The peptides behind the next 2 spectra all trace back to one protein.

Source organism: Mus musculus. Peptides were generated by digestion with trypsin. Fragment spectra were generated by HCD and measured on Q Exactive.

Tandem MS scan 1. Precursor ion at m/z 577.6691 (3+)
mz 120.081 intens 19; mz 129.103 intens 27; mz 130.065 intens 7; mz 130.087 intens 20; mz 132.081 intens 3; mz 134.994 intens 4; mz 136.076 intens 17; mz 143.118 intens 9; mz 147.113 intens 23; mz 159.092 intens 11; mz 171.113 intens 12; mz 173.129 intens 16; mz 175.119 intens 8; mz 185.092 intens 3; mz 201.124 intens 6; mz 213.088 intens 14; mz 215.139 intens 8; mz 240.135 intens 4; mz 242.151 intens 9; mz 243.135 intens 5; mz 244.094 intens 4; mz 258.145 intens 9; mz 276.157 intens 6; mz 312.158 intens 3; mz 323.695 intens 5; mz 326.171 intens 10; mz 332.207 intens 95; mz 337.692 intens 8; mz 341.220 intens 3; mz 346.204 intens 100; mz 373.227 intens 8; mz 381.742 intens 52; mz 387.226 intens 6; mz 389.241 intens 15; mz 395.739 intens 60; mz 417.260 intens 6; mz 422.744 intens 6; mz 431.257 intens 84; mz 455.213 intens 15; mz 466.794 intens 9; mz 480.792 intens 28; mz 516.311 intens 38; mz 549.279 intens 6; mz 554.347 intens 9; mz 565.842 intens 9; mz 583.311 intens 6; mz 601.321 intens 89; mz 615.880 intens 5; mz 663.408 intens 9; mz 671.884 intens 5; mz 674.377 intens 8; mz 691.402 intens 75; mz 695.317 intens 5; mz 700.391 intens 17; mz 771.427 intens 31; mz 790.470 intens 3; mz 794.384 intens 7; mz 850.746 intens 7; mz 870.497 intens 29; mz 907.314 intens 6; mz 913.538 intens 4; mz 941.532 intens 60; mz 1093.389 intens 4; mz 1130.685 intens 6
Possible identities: {"LGRLNHVAVAVPDLEK": "99%"}
Fragment ions:
* 147.113 = y1
* 276.157 = y2
* 389.241 = y3
* 601.321 = y5
* 700.391 = y6
* 771.427 = y7
* 870.497 = y8
* 941.532 = y9
* 171.113 = b2
* 554.347 = b5
* 691.402 = b6
* 346.204 = b6++
* 790.470 = b7
* 395.739 = b7++
* 431.257 = b8++
* 480.792 = b9++
* 516.311 = b10++
* 1130.685 = b11
* 565.842 = b11++
* 671.884 = b13++
* 129.103 = y1-H2O
* 130.087 = y1-NH3
* 258.145 = y2-H2O
* 583.311 = y5-H2O
* 674.377 = b6-NH3
* 337.692 = b6-NH3++
* 387.226 = b7-NH3++
* 422.744 = b8-NH3++
* 143.118 = a2
* 663.408 = a6
* 185.092 = internal PD-CO
* 213.088 = internal PD
* 215.139 = internal LE-CO
* 242.151 = internal AVA
* 243.135 = internal LE
* 312.158 = internal VPD
* 326.171 = internal PDL
* 341.220 = internal VAVA
* 455.213 = internal PDLE

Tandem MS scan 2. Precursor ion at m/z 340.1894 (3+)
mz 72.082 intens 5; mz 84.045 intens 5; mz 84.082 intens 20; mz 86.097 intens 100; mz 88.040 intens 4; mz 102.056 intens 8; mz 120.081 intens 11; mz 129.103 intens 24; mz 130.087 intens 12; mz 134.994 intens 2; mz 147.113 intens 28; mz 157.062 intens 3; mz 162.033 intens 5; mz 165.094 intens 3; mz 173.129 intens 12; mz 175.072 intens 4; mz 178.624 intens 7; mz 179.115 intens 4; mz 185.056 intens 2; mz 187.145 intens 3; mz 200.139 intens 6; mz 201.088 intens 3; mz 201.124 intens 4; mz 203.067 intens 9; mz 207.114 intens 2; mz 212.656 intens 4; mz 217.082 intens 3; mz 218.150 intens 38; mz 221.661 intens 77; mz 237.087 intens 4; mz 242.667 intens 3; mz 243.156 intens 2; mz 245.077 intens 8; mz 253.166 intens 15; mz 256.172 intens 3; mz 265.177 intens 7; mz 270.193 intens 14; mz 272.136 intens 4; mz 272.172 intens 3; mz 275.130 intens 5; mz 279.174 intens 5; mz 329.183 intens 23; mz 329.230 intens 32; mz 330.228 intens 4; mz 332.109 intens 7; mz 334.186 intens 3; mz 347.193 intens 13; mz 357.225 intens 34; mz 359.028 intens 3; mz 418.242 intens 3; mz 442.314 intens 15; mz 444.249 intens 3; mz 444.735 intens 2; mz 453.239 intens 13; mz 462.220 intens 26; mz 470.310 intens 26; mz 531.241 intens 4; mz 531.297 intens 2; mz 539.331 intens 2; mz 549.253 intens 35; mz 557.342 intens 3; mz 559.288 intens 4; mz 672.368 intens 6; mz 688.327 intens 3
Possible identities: {"IRSLSDEAK": "99%"}
Fragment ions:
* 147.113 = y1
* 218.150 = y2
* 347.193 = y3
* 462.220 = y4
* 549.253 = y5
* 275.130 = y5++
* 453.239 = y8++
* 270.193 = b2
* 357.225 = b3
* 179.115 = b3++
* 470.310 = b4
* 557.342 = b5
* 279.174 = b5++
* 672.368 = b6
* 129.103 = y1-H2O
* 130.087 = y1-NH3
* 200.139 = y2-H2O
* 201.124 = y2-NH3
* 329.183 = y3-H2O
* 165.094 = y3-H2O++
* 531.241 = y5-H2O
* 253.166 = b2-NH3
* 539.331 = b5-H2O
* 329.230 = a3
* 442.314 = a4
* 334.186 = parent-H2O+++
* 175.072 = internal SD-CO
* 185.056 = internal SD-H2O
* 201.088 = internal EA
* 203.067 = internal SD
* 217.082 = internal DE-CO
* 245.077 = internal DE
* 332.109 = internal SDE
* 84.045 = E-H2O immonium
* 84.082 = K-NH3 immonium
* 86.097 = L/I immonium
* 88.040 = D immonium
* 102.056 = E immonium

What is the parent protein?
Methylmalonyl-CoA epimerase, mitochondrial (Mcee, Q9D1I5).

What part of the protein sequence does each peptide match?
LGRLNHVAVAVPDLEK (47-62), IRSLSDEAK (144-152).

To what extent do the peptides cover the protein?
Together they cover 25 out of 178 residues (14%).